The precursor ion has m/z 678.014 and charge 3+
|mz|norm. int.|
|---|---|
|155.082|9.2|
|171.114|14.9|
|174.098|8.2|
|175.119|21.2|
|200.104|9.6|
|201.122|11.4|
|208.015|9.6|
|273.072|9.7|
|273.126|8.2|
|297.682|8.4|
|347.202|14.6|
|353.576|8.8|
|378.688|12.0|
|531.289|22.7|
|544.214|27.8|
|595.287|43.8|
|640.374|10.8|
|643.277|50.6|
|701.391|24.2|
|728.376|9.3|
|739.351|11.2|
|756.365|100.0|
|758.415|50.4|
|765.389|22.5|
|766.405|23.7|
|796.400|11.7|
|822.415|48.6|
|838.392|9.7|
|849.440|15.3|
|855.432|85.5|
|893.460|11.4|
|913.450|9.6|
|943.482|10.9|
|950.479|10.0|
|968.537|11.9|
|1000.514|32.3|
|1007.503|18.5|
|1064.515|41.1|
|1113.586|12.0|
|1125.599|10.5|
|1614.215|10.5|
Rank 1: NHYEVLVLGGGAGGITM[Oxidation]ATR - very high, 99%
Formula: C87H142N26O28S; Calculated mass: 2031.0208 Da; Cleavages seen: 13 of 19; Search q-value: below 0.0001; Protein's organism: Mus musculus; Precursor neutral mass: 2031.020 Da; Residues the ladder does not order: N1-E4, G14-I15, T16-M17, A18-T19
Peak assignments:
ion	m/z
b6	756.365
b7	855.432
b5	643.277
y8-CH4SO	758.415
y8	822.415
y5	595.287
y12	1064.515
y12-CH4SO	1000.514
b4	544.214
y7-CH4SO	701.391
y5-CH4SO	531.289
y7	765.389
y1	175.119
y11	1007.503
internal-LG	171.114
y3	347.202
b6 2+	378.688
b8	968.537
y9	893.460
b6-NH3	739.351
y10	950.479
a6	728.376

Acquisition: The sample is from Mus musculus. Protein cleavage by trypsin. Which instrument and fragmentation? Orbitrap Exploris 480 and HCD.